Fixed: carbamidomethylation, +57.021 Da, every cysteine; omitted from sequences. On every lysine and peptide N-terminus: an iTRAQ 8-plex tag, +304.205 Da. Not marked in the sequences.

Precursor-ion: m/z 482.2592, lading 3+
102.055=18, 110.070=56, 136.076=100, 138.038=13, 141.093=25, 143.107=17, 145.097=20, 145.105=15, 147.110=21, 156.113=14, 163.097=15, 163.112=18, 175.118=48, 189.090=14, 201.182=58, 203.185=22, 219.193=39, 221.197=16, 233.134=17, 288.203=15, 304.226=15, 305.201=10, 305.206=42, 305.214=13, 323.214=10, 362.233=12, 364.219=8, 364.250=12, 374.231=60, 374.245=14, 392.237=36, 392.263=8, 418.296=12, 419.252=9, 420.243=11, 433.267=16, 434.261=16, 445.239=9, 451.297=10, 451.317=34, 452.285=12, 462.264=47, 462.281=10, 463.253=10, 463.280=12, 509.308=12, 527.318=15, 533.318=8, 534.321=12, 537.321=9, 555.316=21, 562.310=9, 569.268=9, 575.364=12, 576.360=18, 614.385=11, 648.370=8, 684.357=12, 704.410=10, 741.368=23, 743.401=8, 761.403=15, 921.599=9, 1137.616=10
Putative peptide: SYEGEISSLR
Confidence: almost certain, 99%
Competing matches: none found
Modified residues: only the fixed ones | Calculated mass: 1443.7512 Da | Backbone bonds with an ion: 7 of 9 | Neutral mass: 1443.756 Da
Identified fragments: immonium Y 136.076 | y1 175.118 | y4 462.264 | b1 392.237 | b4 741.368 | b2 555.316 | immonium E 102.055 | y7 761.403 | y2 288.203 | a2 527.318 | cleaved tag 305.214 | b3 684.357 | a1 364.250 | y4-NH3 445.239 | y7-H2O 743.401

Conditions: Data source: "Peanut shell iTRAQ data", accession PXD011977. Taxon: Arachis hypogaea. Protease: trypsin. These spectra were measured on TripleTOF 5600.